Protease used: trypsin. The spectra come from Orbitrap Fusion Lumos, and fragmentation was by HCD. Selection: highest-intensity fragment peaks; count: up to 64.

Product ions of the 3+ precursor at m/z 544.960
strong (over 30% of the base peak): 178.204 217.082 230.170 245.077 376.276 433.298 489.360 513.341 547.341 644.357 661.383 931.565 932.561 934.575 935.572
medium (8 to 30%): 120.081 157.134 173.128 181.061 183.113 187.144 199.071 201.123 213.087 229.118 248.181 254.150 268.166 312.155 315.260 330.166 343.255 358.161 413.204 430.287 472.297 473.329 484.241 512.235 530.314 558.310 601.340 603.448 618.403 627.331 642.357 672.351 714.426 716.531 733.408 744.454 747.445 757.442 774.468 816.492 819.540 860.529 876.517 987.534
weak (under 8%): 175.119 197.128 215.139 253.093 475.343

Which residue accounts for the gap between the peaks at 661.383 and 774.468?
Measured gap 113.085 versus residue mass 113.084: a match to leucine or isoleucine (L/I).

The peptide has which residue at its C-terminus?
Lysine, K.

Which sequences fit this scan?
{"DEIATVETINNGK(tmt)": 0.99}

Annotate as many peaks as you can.
m/z 173.128: int(TV-CO)
m/z 183.113: int(TV-H2O)
m/z 187.144: int(TI-CO)
m/z 197.128: int(TI-H2O)
m/z 201.123: int(TV)
m/z 215.139: int(TI)
m/z 217.082: a2
m/z 229.118: int(VE)
m/z 230.170: cleaved tag
m/z 245.077: b2
m/z 330.166: a3
m/z 358.161: b3
m/z 376.276: y1
m/z 433.298: y2
m/z 512.235: b5-H2O
m/z 530.314: y3-NH3
m/z 547.341: y3
m/z 644.357: y4-NH3
m/z 661.383: y4
m/z 757.442: y5-NH3
m/z 774.468: y5
m/z 987.534: y7-NH3

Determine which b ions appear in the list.
b2 and b3.

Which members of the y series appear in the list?
y1, y2, y3, y4 and y5.